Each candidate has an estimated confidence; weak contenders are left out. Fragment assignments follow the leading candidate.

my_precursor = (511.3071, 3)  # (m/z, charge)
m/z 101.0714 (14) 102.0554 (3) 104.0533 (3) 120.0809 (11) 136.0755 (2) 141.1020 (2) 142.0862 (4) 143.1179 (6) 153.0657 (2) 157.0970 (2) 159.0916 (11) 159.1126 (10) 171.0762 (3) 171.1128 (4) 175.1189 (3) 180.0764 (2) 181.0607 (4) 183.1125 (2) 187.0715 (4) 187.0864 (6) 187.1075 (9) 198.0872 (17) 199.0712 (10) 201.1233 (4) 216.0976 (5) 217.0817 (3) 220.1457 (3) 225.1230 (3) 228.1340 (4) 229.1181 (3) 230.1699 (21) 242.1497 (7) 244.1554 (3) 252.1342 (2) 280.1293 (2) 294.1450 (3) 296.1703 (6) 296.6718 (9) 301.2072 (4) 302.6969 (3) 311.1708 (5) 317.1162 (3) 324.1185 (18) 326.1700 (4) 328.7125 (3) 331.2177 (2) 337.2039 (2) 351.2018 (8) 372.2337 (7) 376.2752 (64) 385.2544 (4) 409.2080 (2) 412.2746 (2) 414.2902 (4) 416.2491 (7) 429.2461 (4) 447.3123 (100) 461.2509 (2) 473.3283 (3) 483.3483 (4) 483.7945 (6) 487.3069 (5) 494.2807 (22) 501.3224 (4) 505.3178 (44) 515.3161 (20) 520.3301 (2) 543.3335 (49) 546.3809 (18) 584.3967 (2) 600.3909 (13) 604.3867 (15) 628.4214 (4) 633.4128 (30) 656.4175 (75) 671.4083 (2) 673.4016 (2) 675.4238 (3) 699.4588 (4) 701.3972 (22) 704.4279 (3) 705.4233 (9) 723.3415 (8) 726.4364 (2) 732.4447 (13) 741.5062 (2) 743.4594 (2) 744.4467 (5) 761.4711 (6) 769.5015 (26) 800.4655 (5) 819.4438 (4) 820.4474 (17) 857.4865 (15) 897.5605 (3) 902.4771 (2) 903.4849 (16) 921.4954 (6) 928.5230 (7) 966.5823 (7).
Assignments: y1 +K[TMT6plex] 376.2752; y2 +E 505.3178; y3 +V 604.3867; y3^2+ 302.6969; y4 +A 675.4238; y5 +G 732.4447; b1 +[TMT6plex]-W 416.2491; b2 +V 515.3161; b3 +W 701.3972; b4 +V 800.4655; b5 +G 857.4865; b6 +A 928.5230; y2-H2O 487.3069; y2-H2O^2+ 244.1554; a3 673.4016; VGA internal 228.1340; imm E 102.0554; imm W 159.0916; whole tag 230.1699
Assignment: [TMT6plex]-WVWVGAVEK[TMT6plex]
Confidence: very strong
Also possible: none
Mass error: +2.0 ppm | Intensity explained: 27% | Cleavages seen: 8 of 8 | Neutral mass: 1530.899 Da

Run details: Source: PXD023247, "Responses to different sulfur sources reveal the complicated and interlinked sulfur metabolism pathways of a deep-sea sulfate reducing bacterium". Derived from Oceanidesulfovibrio marinus. Proteolytic enzyme: trypsin. Mass spectrometer: Q Exactive Plus. Fragmentation method: HCD.